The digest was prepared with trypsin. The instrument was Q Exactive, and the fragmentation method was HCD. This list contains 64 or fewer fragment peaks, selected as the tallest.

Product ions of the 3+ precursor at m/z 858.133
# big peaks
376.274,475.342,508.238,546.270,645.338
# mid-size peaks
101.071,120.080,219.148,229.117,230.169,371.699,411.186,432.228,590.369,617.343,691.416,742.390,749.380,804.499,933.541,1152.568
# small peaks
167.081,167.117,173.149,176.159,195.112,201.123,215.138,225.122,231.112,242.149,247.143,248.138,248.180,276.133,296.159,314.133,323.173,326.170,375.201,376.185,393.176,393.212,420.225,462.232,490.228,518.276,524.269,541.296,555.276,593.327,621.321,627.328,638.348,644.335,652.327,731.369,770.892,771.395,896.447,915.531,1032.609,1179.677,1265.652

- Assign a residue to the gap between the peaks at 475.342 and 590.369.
  Observed 115.027, residue mass 115.027, matched to aspartate (D).

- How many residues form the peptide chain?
  A total of 19 residues.

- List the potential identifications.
  [TMT6plex]-SDNVPPPTDLQFVELTDVK[TMT6plex]
Reliability: confident, 99%
Next best: none close

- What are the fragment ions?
  101.071  Q immonium
120.080  F immonium
167.117  int PP-CO
195.112  int PP
201.123  int DL-CO
215.138  int LT
219.148  int FV-CO
229.117  int DL
230.169  intact tag
242.149  int LQ
247.143  int FV
248.138  int QF-CO
276.133  int QF
296.159  int PPT
314.133  int PTD
375.201  int QFV
376.185  int FVE
376.274  y1
393.212  int PPPT
411.186  int PPTD
432.228  b2
475.342  y2
508.238  int PPPTD
518.276  a3
524.269  int PPTDL
546.270  b3
555.276  int PTDLQ
590.369  y3
617.343  a4
621.321  int PPPTDL
627.328  b4-H2O
645.338  b4
652.327  int PPTDLQ
691.416  y4
742.390  b5
804.499  y5
915.531  y6-H2O
933.541  y6
1032.609  y7
1152.568  b9
1179.677  y8
1265.652  b10

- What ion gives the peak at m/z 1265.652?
  m/z 1265.652: b10, the first 10 residues (SDNVPPPTDL), charge 1+.

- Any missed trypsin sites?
  Missed sites: 0.

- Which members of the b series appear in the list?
  b2, b3, b4, b5, b9 and b10.

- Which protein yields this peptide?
  Fibronectin (Fn1, P11276), residues 903 to 921.